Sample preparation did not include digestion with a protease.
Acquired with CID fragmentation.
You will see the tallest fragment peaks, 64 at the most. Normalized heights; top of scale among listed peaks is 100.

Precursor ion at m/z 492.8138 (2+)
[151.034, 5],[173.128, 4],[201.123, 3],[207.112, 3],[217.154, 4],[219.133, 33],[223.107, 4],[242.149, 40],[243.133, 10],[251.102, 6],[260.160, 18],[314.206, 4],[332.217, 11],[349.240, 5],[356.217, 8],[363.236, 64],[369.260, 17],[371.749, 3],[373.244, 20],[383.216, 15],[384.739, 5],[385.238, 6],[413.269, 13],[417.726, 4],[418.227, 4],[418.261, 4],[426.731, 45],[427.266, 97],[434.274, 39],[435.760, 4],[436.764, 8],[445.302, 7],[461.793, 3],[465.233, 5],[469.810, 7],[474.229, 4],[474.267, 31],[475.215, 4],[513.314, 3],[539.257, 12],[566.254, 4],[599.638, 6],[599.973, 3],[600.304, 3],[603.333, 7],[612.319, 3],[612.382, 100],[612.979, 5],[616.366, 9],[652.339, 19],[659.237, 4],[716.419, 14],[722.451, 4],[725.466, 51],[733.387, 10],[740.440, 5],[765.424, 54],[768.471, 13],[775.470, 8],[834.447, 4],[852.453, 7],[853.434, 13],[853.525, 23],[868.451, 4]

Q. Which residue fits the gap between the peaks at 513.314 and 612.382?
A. A gap of 99.068 fits valine (V), residue mass 99.068.

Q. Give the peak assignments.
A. 260.160 [y2] | 373.244 [y3] | 616.366 [y6] | 369.260 [b3] | 513.314 [b5] | 612.382 [b6] | 725.466 [b7] | 363.236 [b7++] | 853.525 [b8] | 427.266 [b8++] | 242.149 [y2-H2O] | 243.133 [y2-NH3] | 356.217 [y3-NH3] | 418.261 [b8-H2O++] | 173.128 [int(IS-CO)] | 201.123 [int(IS)]

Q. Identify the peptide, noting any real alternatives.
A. RVISGVLQL
Probability: 99%

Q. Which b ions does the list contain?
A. b3, b5, b6, b7 and b8.

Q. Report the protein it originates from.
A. Myosin-9 (MYH9, P35579), residues 341 to 349.

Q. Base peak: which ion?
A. The annotation at m/z 612.382 is b6, which stands for the first 6 residues (RVISGV), charge 1+.

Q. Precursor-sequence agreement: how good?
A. Since the calculated m/z is 492.8137, the error works out to +0.3 ppm.